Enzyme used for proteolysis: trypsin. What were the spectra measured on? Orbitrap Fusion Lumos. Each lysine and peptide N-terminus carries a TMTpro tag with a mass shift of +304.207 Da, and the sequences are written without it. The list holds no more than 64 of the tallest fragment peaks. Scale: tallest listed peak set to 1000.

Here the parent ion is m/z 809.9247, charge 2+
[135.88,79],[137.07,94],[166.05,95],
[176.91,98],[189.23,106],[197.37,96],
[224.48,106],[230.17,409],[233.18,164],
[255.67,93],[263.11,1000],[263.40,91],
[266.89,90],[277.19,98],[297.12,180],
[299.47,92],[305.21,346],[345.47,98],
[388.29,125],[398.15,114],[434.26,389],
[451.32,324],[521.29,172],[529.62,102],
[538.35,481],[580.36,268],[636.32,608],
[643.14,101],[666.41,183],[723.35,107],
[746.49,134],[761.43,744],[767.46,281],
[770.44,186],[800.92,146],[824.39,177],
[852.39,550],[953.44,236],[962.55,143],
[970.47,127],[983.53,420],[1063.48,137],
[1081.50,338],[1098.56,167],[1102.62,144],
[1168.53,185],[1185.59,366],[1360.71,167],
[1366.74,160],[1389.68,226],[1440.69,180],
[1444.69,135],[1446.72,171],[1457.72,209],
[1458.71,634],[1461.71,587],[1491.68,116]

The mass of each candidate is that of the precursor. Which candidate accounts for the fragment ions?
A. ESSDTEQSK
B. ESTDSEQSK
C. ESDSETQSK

(C)

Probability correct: 99%
Ions assigned:
  305.21 tag ion
  434.26 b1
  451.32 y1
  521.29 b2
  538.35 y2
  636.32 b3
  666.41 y3
  723.35 b4
  767.46 y4
  800.92 prec-H2O++
  824.39 a5
  852.39 b5
  953.44 b6
  983.53 y6
  1063.48 b7-H2O
  1081.50 b7
  1098.56 y7
  1168.53 b8
  1185.59 y8